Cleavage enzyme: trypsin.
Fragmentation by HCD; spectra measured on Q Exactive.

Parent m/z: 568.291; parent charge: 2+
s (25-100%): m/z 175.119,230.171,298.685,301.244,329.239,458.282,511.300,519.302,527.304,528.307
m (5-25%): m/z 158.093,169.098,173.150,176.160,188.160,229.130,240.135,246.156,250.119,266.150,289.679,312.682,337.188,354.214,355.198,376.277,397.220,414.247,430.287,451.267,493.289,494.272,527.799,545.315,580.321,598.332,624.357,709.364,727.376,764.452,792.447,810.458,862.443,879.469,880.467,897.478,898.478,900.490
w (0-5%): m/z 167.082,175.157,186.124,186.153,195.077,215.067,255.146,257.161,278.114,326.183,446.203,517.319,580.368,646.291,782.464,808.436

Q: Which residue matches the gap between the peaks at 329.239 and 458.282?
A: Taking the difference yields 129.043, in agreement with glutamate (E), residue mass 129.043.

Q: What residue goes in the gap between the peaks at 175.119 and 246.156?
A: The spacing comes out at 71.037. That corresponds to alanine (A), residue mass 71.037.

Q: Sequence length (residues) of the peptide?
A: 8 residues.

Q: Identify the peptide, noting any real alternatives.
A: (tmt)-VES(ph)PPAAR
ID confidence: 99%

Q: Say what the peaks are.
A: 158.093 = y1-NH3 | 169.098 = internal-PA | 175.119 = y1 | 229.130 = y2-NH3 | 230.171 = whole tag | 240.135 = internal-PAA | 246.156 = y2 | 266.150 = internal-PPA | 301.244 = a1 | 329.239 = b1 | 337.188 = internal-PPAA | 397.220 = y4-NH3 | 414.247 = y4 | 430.287 = a2 | 458.282 = b2 | 494.272 = y5-NH3 | 511.300 = y5 | 519.302 = precursor-H3PO4^2+ | 527.304 = b3-H3PO4 | 580.321 = y6-H3PO4 | 624.357 = b4-H3PO4 | 709.364 = y7-H3PO4 | 792.447 = b6-H3PO4

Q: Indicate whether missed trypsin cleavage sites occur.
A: None present.

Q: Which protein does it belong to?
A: E3 ubiquitin-protein ligase Praja-1 (Pja1, O55176), residues 135 to 142.

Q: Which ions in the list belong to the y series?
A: y1, y2, y4 and y5.